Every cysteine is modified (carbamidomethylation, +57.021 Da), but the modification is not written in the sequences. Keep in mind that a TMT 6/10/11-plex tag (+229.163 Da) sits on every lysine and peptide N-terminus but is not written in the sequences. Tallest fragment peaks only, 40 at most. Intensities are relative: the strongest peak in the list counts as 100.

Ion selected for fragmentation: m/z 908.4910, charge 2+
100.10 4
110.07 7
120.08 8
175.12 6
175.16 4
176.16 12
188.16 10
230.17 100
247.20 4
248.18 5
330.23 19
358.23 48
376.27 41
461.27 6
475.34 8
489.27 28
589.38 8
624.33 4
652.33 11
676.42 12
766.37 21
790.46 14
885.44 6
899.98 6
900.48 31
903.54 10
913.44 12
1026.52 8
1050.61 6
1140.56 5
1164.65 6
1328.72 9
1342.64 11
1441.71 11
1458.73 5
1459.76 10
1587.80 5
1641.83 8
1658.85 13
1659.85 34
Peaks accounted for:
mz,ion
376.27,y1
475.34,y2
589.38,y3
676.42,y4
790.46,y5
903.54,y6
1050.61,y7
1164.65,y8
358.23,b1
489.27,b2
652.33,b3
766.37,b4
913.44,b5
1026.52,b6
1140.56,b7
330.23,a1
461.27,a2
624.33,a3
885.44,a5
899.98,precursor-NH3²⁺
120.08,imm(F)
230.17,cleaved tag
Top candidate: QMYNFLNSNVK
Certainty: 0.99
Chemical formula: C76[13C]8H132N18[15N]2O22S; Calculated monoisotopic mass: 1814.9755 Da; Intensity explained: 67%; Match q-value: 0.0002; Taxon: Nematostella vectensis; Order taken from the database: none

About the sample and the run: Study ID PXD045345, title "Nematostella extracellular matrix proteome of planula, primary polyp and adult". Biological source: Nematostella vectensis. Sample details: material: decellularized mesoglea (extracellular matrix). The digesting enzyme was trypsin. Data were collected on Q Exactive.